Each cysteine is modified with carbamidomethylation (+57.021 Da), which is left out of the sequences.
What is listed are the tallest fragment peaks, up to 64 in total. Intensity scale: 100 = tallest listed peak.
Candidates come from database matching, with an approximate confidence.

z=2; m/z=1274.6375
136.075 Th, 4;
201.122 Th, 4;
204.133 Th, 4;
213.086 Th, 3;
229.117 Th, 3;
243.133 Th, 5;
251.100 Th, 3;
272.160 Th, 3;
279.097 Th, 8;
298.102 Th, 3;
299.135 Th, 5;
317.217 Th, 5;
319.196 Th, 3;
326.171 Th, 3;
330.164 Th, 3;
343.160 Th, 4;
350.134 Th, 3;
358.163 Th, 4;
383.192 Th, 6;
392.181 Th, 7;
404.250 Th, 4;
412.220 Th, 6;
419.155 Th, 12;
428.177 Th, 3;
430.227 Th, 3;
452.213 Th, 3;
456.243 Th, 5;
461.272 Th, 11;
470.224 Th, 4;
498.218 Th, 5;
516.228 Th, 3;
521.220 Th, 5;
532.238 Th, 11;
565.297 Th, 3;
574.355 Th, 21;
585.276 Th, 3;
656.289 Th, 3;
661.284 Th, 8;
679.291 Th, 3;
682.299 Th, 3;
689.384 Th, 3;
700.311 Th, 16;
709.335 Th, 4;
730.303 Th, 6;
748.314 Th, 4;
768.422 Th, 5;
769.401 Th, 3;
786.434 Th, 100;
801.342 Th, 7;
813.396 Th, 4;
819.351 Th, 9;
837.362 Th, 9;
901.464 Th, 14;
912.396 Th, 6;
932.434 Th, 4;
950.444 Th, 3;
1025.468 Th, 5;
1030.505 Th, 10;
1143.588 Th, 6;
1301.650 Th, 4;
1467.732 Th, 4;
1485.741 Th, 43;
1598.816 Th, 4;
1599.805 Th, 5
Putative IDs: {"YDLESASAILPSSAIEDPDLGSLGK": "99%"}
Chemical formula: C111H178N26O42; Precursor error: +0.5 ppm; Share of listed intensity explained: 74%; Precursor neutral mass: 2547.260 Da; Order not fixed by the main ion series: Y1-D2, S5-A6, S7-A8, P11-S12, S13-A14, G24-K25
Identified fragments:
136.075 Th, 4 immonium Y;
201.122 Th, 4 internal-SL;
204.133 Th, 4 y2;
213.086 Th, 3 internal-DP;
229.117 Th, 3 internal-DL;
243.133 Th, 5 internal-LE;
251.100 Th, 3 a2;
272.160 Th, 3 internal-SAI;
279.097 Th, 8 b2;
298.102 Th, 3 n/a;
299.135 Th, 5 n/a;
317.217 Th, 5 y3;
319.196 Th, 3 n/a;
326.171 Th, 3 internal-PDL;
330.164 Th, 3 internal-LES;
343.160 Th, 4 internal-PSSA;
350.134 Th, 3 n/a;
358.163 Th, 4 internal-DLE;
383.192 Th, 6 internal-PDLG;
392.181 Th, 7 b3;
404.250 Th, 4 y4;
412.220 Th, 6 n/a;
419.155 Th, 12 n/a;
428.177 Th, 3 n/a;
430.227 Th, 3 n/a;
452.213 Th, 3 n/a;
456.243 Th, 5 internal-PSSAI;
461.272 Th, 11 y5;
470.224 Th, 4 internal-PDLGS;
498.218 Th, 5 n/a;
516.228 Th, 3 n/a;
521.220 Th, 5 b4;
532.238 Th, 11 n/a;
565.297 Th, 3 n/a;
574.355 Th, 21 y6;
585.276 Th, 3 n/a;
656.289 Th, 3 n/a;
661.284 Th, 8 b6-H2O;
679.291 Th, 3 b6;
682.299 Th, 3 n/a;
689.384 Th, 3 y7;
700.311 Th, 16 n/a;
709.335 Th, 4 n/a;
730.303 Th, 6 n/a;
748.314 Th, 4 b7-H2O;
768.422 Th, 5 y8-H2O;
769.401 Th, 3 y8-NH3;
786.434 Th, 100 y8;
801.342 Th, 7 n/a;
813.396 Th, 4 n/a;
819.351 Th, 9 b8-H2O;
837.362 Th, 9 b8;
901.464 Th, 14 y9;
912.396 Th, 6 n/a;
932.434 Th, 4 b9-H2O;
950.444 Th, 3 b9;
1025.468 Th, 5 n/a;
1030.505 Th, 10 y10;
1143.588 Th, 6 y11;
1301.650 Th, 4 y13;
1467.732 Th, 4 y15-H2O;
1485.741 Th, 43 y15;
1598.816 Th, 4 y16;
1599.805 Th, 5 n/a

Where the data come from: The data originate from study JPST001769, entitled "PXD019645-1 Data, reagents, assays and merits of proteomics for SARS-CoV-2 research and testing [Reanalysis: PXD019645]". Digestion was done with trypsin. The experiment used Orbitrap Fusion Lumos as its mass spectrometer.